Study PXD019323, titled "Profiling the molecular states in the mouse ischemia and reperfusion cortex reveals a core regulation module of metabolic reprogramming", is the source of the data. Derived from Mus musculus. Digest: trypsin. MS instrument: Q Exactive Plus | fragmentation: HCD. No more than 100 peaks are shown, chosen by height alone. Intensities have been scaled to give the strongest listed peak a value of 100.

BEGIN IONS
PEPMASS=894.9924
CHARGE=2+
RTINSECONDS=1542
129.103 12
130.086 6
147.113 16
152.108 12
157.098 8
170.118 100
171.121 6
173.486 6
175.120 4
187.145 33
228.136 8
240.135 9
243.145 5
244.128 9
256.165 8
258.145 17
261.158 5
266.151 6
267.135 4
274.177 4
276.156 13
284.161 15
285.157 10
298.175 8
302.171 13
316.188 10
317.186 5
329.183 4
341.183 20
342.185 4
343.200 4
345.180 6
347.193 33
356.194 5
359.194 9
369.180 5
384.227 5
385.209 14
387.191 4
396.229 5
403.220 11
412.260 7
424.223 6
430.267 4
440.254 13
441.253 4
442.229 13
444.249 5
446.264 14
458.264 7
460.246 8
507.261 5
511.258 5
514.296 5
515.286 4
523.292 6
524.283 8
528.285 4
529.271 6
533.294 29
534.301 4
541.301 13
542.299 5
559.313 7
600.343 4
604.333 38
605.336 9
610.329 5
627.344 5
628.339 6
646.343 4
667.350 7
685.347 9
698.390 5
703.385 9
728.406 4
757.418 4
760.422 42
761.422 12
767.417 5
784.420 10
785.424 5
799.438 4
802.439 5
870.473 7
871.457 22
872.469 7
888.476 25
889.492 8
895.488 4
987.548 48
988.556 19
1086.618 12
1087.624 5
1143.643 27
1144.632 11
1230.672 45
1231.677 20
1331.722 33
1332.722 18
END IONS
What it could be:
* VGSK[hydroxyisobutyryl]TSGVVQGVASVAEK (0.90)
Mods: hydroxyisobutyrylation on K4
Chemical formula: C76H133N21O28
Matched intensity: 69%
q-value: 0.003
Neutral mass: 1787.970 Da
Termini: one end was not made by the enzyme
Peak assignments:
147.113: y1
276.156: y2
347.193: y3
446.264: y4
533.294: y5
604.333: y6
760.422: y8
888.476: y9
987.548: y10
1086.618: y11
1143.643: y12
1230.672: y13
1331.722: y14
157.098: b2
244.128: b3
458.264: b4
559.313: b5
646.343: b6
802.439: b8
515.286: b10^2+
757.418: b16^2+
130.086: y1-17
258.145: y2-18
329.183: y3-18
870.473: y9-18
871.457: y9-17
440.254: b4-18
541.301: b5-18
628.339: b6-18
685.347: b7-18
784.420: b8-18
129.103: a2
430.267: a4
228.136: internal VQ
256.165: internal GVV
274.177: internal SK[hydroxyisobutyryl]-28
284.161: internal SK[hydroxyisobutyryl]-18
285.157: internal VQG
298.175: internal K[hydroxyisobutyryl]T-18
302.171: internal SK[hydroxyisobutyryl]
316.188: internal K[hydroxyisobutyryl]T
341.183: internal GSK[hydroxyisobutyryl]-18
343.200: internal SGVV
345.180: internal TSGV
356.194: internal QGVA
359.194: internal GSK[hydroxyisobutyryl]
384.227: internal GVVQ
385.209: internal SK[hydroxyisobutyryl]T-18
387.191: internal SVAE
403.220: internal SK[hydroxyisobutyryl]T
342.185: internal GSK[hydroxyisobutyryl]-18 iso1
441.253: b4-18 iso1
534.301: y5 iso1
542.299: b5-18 iso1
605.336: y6 iso1
761.422: y8 iso1
785.424: b8-18 iso1
988.556: y10 iso1
1087.624: y11 iso1
1231.677: y13 iso1
1332.722: y14 iso1